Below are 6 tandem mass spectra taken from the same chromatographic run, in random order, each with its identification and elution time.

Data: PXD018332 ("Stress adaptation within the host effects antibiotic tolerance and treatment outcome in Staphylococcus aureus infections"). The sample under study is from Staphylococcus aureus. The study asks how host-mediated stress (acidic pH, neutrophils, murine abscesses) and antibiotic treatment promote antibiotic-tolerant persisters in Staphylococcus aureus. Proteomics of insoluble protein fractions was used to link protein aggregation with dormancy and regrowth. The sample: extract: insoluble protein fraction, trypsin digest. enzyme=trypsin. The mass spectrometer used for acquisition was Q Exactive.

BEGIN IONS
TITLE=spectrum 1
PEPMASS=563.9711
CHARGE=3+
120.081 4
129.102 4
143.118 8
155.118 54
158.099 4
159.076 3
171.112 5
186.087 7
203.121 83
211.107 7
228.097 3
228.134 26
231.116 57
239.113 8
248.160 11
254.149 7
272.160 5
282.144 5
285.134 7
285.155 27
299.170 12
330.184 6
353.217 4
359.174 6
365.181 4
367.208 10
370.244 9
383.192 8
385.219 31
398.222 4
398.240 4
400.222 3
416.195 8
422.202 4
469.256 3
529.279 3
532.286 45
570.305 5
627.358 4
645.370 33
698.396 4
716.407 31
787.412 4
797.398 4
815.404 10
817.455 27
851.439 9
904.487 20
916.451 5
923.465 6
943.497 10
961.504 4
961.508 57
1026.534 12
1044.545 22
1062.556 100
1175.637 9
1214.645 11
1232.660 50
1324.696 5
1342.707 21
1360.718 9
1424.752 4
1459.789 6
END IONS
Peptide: VMVQGITGSTALFHTK, probability 99%
Ion assignments: y2 (248.160); y3 (385.219); y4 (532.286); y5 (645.370); y6 (716.407); y7 (817.455); y8 (904.487); y9 (961.508); y10 (1062.556); y11 (1175.637); y12 (1232.660); y13 (1360.718); y14 (1459.789); b2 (231.116); b3 (330.184); y1-H2O (129.102); y3-H2O (367.208); y5-H2O (627.358); y6-H2O (698.396); y7-H2O²⁺ (400.222); y9-H2O (943.497); y10-H2O (1044.545); y12-H2O (1214.645); y13-H2O (1342.707); a2 (203.121); int(GI-CO) (143.118); int(TG) (159.076); int(GI) (171.112); int(QG) (186.087); int(VQ) (228.134); int(HT) (239.113); int(GIT-H2O) (254.149); int(GIT) (272.160); int(FH) (285.134); int(VQG) (285.155); int(QGI) (299.170); int(MVQ) (359.174); int(VQGI) (398.240); int(MVQG) (416.195); int(ALFH) (469.256); Imm-F (120.081)
Recorded at 52.0 min

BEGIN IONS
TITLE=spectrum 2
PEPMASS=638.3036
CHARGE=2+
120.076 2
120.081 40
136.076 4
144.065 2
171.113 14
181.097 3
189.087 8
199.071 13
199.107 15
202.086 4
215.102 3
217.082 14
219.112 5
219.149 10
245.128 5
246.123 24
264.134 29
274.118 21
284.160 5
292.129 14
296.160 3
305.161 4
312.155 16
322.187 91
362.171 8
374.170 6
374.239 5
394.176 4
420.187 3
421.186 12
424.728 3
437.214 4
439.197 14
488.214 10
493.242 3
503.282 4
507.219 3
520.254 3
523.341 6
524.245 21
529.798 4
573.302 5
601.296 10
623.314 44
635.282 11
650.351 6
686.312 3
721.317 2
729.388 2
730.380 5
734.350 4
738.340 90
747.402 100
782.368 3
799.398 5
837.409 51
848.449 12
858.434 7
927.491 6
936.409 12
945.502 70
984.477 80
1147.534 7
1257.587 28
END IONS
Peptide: QYFVDVSDFR, probability 99%
Ion assignments: y2 (322.187); y3 (437.214); y4 (524.245); y5 (623.314); y6 (738.340); y7 (837.409); y8 (984.477); y9 (1147.534); b2 (292.129); b3 (439.197); y2-NH3 (305.161); y3-NH3 (420.187); y4-NH3 (507.219); y6-NH3 (721.317); b2-H2O (274.118); b3-H2O (421.186); b4-H2O (520.254); b5-H2O (635.282); b6-H2O (734.350); b8-H2O (936.409); a2 (264.134); int(VD) (215.102); int(FVD) (362.171); Imm-F (120.081); Imm-Y (136.076)
Probable second peptide in the scan: DTLPTPFENIK/2 at m/z 637.84, with b2 (217.082); y3 (374.239); y4 (503.282); y5 (650.351); y6 (747.402); y7 (848.449); y8 (945.502)
Recorded at 56.9 min

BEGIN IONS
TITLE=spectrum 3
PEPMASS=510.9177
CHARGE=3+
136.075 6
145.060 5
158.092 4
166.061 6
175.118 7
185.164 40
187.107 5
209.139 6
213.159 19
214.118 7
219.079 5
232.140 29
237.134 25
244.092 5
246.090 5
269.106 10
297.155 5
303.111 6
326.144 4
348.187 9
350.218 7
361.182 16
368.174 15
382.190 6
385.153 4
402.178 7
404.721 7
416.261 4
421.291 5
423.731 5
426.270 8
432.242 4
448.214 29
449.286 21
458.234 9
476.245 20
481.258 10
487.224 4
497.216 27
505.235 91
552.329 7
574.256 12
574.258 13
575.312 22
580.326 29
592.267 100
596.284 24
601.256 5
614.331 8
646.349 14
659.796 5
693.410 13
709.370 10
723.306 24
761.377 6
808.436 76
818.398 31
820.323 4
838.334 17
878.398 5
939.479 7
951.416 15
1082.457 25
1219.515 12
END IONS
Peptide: VIVHMIDMSGSEGR, probability 99%
Ion assignments: y1 (175.118); y2 (232.140); y3 (361.182); y4 (448.214); y5 (505.235); y6 (592.267); y7 (723.306); y8 (838.334); y9 (951.416); y10 (1082.457); y11 (1219.515); y12²⁺ (659.796); b2 (213.159); b4 (449.286); b5 (580.326); b6 (693.410); b7 (808.436); b7²⁺ (404.721); b8 (939.479); y1-NH3 (158.092); y5-H2O (487.224); y6-H2O (574.258); y8-H2O (820.323); y11-H2O²⁺ (601.256); a2 (185.164); a4 (421.291); a5 (552.329); int(SG) (145.060); int(VH-CO) (209.139); int(MS) (219.079); int(VH) (237.134); int(HM) (269.106); int(IVH) (350.218); int(VHM) (368.174); int(HMI) (382.190); int(IVHM) (481.258); int(HMID) (497.216)
Probable second peptide in the scan: IVVNMGVGDAVQNSK/3 at m/z 510.94, with y3 (348.187); b4 (426.270); y4 (476.245); y5 (575.312); b6 (614.331); y6 (646.349); y7 (761.377); y8 (818.398)
Recorded at 43.0 min

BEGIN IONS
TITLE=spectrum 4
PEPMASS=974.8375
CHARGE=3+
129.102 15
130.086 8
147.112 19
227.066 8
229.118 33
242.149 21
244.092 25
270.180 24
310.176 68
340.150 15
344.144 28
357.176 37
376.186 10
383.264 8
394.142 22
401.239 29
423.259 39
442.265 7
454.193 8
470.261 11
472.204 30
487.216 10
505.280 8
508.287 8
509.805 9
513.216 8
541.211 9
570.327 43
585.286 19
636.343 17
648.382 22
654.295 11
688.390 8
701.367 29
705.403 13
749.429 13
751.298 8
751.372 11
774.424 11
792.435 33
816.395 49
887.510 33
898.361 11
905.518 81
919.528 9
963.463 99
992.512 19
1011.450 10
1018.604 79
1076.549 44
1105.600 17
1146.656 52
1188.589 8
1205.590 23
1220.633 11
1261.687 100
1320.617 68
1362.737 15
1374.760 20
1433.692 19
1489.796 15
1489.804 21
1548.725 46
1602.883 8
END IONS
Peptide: GVILQHGSILQDIDIDELFDMFIYK, probability 99%
Ion assignments: y1 (147.112); y2 (310.176); y3 (423.259); y4 (570.327); y5 (701.367); y6 (816.395); y7 (963.463); y8 (1076.549); y9 (1205.590); y10 (1320.617); y11 (1433.692); y12 (1548.725); b3 (270.180); b4 (383.264); b6 (648.382); b7 (705.403); b8 (792.435); b9 (905.518); b10 (1018.604); b10²⁺ (509.805); b11 (1146.656); b12 (1261.687); b13 (1374.760); b14 (1489.804); b15 (1602.883); y1-NH3 (130.086); b8-H2O (774.424); b9-H2O (887.510); a2 (129.102); int(DI) (229.118); int(LQ) (242.149); int(QD) (244.092); int(DID) (344.144); int(LQD) (357.176); int(LFD) (376.186); int(FDM) (394.142); int(SILQ) (442.265); int(ILQD) (470.261); int(QDID) (472.204); int(FDMF) (541.211)
Recorded at 100.8 min

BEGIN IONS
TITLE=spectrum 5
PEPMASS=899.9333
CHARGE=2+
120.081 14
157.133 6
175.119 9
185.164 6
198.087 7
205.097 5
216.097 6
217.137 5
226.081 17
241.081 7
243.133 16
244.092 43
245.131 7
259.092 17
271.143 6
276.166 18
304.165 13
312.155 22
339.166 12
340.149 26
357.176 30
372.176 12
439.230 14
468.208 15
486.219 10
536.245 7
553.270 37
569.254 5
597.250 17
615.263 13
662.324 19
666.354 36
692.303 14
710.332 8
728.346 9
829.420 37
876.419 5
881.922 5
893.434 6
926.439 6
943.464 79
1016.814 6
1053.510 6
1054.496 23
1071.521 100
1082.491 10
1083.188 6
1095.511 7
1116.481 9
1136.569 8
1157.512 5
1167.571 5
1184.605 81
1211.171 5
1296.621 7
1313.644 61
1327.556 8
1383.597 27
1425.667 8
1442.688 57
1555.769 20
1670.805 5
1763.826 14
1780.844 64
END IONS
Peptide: QDIEELQNYLNYTR, probability 99%
Ion assignments: y1 (175.119); y2 (276.166); y3 (439.230); y4 (553.270); y5 (666.354); y6 (829.420); y7 (943.464); y8 (1071.521); y9 (1184.605); y10 (1313.644); y11 (1442.688); y12 (1555.769); y13 (1670.805); b2 (244.092); b3 (357.176); b4 (486.219); b5 (615.263); b6 (728.346); y4-NH3 (536.245); y7-NH3 (926.439); y8-H2O (1053.510); y8-NH3 (1054.496); y9-NH3 (1167.571); y10-NH3 (1296.621); y11-NH3 (1425.667); b2-H2O (226.081); b3-H2O (339.166); b3-NH3 (340.149); b4-H2O (468.208); b5-H2O (597.250); b6-H2O (710.332); b9-NH3 (1116.481); a2 (216.097); int(EE-H2O) (241.081); int(IE) (243.133); int(EE) (259.092); int(IEE) (372.176)
Recorded at 59.9 min

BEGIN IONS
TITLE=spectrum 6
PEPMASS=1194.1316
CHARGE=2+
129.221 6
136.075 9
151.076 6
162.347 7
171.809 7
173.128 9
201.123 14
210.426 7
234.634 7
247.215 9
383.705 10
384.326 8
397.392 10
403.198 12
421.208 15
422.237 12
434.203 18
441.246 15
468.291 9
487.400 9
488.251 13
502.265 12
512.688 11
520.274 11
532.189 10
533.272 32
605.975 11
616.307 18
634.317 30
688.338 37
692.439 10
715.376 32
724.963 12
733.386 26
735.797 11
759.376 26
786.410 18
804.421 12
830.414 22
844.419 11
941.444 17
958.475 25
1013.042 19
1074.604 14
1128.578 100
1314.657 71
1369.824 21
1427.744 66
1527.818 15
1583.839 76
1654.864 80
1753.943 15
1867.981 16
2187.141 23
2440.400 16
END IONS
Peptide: TVYGVNVAGVLWGIQAAHEQFK, probability 99%
Ion assignments: y3 (422.237); y5 (688.338); y6 (759.376); y7 (830.414); y8 (958.475); y10 (1128.578); y11 (1314.657); y12 (1427.744); y14 (1583.839); y15 (1654.864); y16 (1753.943); y17 (1867.981); y20 (2187.141); b2 (201.123); b4 (421.208); b5 (520.274); b6 (634.317); b7 (733.386); b8 (804.421); y4-H2O (533.272); y8-NH3 (941.444); b4-H2O (403.198); b5-H2O (502.265); b6-H2O (616.307); b7-H2O (715.376); b8-H2O (786.410); b9-NH3 (844.419); a2 (173.128); int(YGVN) (434.203); Imm-Y (136.075)
Recorded at 78.1 min